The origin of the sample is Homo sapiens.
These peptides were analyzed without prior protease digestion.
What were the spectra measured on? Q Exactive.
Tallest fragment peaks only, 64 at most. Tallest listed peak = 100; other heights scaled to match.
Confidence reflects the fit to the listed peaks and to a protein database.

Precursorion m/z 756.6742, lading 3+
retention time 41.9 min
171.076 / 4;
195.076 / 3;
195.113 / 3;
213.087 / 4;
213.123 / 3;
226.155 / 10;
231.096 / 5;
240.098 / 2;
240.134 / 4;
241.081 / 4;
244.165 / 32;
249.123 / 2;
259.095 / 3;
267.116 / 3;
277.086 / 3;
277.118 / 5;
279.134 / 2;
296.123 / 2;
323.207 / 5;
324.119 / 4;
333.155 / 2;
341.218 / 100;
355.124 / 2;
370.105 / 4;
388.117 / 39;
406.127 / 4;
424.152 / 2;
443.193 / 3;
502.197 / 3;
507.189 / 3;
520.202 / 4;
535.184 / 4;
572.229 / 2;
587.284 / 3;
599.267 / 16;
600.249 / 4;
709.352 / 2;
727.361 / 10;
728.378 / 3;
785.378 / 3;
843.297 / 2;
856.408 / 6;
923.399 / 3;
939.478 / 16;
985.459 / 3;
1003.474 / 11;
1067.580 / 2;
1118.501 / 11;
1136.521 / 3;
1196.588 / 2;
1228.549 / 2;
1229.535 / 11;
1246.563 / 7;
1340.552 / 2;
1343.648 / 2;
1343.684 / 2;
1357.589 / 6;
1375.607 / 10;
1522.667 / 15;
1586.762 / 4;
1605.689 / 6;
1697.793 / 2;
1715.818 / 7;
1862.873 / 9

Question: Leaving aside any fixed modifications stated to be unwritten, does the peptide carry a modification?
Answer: Yes, it is modified: oxidation on M3.

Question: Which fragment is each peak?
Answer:
y2 +PK 244.165
y3 +P 341.218
y8 939.478
y9 +K 1067.580
y11 +FE 1343.684
y13 +QD 1586.762
y14 +E 1715.818
y15 +F 1862.873
b2 +EE 259.095
b3 +M[+15.9949] 406.127
y2-H2O 226.155
y3-H2O 323.207
y13-NH3++ 785.378
y14-H2O 1697.793
b2-H2O 241.081
b3-H2O 388.117
b4-H2O 535.184
a2 231.096
internal PP 195.113
internal DP 213.087
internal FE-CO 249.123
internal EM[+15.9949] 277.086
internal FE 277.118
internal EM[+15.9949]F 424.152
internal FEQD 520.202
internal PKEED 599.267

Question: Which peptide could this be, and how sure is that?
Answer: EEM[+15.9949]FEQDFEKPKEEDPPK
Reliability: firm, 99%
Other contenders: none

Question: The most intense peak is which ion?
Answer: Ion: y3. m/z: 341.218. Corresponds to the last 3 residues (PPK), charge 1+.